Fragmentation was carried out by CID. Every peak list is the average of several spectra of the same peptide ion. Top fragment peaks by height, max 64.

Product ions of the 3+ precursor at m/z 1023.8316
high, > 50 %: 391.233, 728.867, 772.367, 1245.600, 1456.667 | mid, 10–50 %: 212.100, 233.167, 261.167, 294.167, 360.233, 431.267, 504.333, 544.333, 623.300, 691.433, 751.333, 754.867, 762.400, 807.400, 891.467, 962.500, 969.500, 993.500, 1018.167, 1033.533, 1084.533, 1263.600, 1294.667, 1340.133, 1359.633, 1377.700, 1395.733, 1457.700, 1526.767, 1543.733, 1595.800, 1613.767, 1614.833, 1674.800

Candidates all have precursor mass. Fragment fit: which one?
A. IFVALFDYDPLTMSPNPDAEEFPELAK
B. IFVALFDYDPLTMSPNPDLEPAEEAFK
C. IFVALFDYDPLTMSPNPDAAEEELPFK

Answer C: IFVALFDYDPLTMSPNPDAAEEELPFK. Number of matched b and y ions: 23 for A, 22 for B and 27 for C.

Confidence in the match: almost certain
Matched peaks: 391.233 y3 +PFK | 504.333 y4 +L | 762.400 y6 +EE | 891.467 y7 +E | 962.500 y8 +A | 1033.533 y9 +A | 1245.600 y11 +PD | 623.300 y11++ | 1359.633 y12 +N | 1456.667 y13 +P | 728.867 y13++ | 1543.733 y14 +S | 772.367 y14++ | 1674.800 y15 +M | 993.500 y18++ +PLT | 1263.600 y22++ | 261.167 b2 +IF | 360.233 b3 +V | 431.267 b4 +A | 544.333 b5 +L | 691.433 b6 +F | 969.500 b8 +DY | 1084.533 b9 +D | 1294.667 b11 +PL | 1395.733 b12 +T | 1526.767 b13 +M | 1613.767 b14 +S | 1377.700 b12-H2O | 1595.800 b14-H2O | 233.167 a2 | 1018.167 p-NH3+++ | 212.100 int. PN